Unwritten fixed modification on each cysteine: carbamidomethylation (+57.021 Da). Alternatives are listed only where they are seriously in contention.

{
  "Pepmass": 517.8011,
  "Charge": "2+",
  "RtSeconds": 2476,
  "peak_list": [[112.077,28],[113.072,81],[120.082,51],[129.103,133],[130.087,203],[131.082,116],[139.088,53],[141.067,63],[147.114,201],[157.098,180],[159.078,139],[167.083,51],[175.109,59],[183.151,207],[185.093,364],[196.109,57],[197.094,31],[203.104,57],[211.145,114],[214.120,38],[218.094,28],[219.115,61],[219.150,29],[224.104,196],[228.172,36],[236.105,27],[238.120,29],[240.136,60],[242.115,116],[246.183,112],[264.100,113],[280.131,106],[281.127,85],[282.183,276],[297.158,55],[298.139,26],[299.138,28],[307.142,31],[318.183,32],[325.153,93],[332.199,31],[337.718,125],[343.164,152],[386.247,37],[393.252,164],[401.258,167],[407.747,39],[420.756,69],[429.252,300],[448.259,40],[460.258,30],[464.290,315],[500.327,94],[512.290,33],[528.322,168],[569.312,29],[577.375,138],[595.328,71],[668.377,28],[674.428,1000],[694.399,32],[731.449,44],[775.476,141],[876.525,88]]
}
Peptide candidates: {"GTTTPIAFVK": "99%"}
Modifications: none
Elemental formula: C48H79N11O14
Calculated monoisotopic mass: 1033.5808 Da
Backbone bonds with an ion: 8 of 9
Organism: Homo sapiens
Residues whose order the peaks leave open: G1-T2
Annotation: 147.114: y1, 246.183: y2, 393.252: y3, 464.290: y4, 577.375: y5, 674.428: y6, 337.718: y6++, 775.476: y7, 876.525: y8, 159.078: b2, 129.103: y1-H2O, 130.087: y1-NH3, 228.172: y2-H2O, 141.067: b2-H2O, 242.115: b3-H2O, 343.164: b4-H2O, 131.082: a2, 175.109: internal-TT-CO, 183.151: internal-PI-CO, 185.093: internal-TT-H2O, 203.104: internal-TT, 211.145: internal-PI, 219.115: internal-AF, 282.183: internal-PIA, 318.183: internal-AFV, 332.199: internal-IAF, 429.252: internal-PIAF, 528.322: internal-PIAFV, 120.082: immonium F

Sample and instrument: Organism of origin: Homo sapiens. Fragmented using HCD.